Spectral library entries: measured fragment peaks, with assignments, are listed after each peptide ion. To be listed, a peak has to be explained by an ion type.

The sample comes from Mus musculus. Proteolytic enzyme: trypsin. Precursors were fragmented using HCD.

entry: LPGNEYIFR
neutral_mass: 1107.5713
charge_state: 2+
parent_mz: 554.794
peak_mz, rel. int., assignment
102.055, 36, imm(E)
120.081, 83, imm(F)
136.076, 47, imm(Y)
175.119, 69, y1
183.149, 50, a2
211.144, 36, b2
269.124, 16, int(PGN)
322.186, 21, y2
435.271, 24, y3
489.739, 16, y8-17^2
498.251, 87, y8^2
598.335, 36, y4
727.378, 17, y5
841.421, 31, y6
898.441, 100, y7
934.468, 20, b8
995.489, 31, y8
Reliability: near certain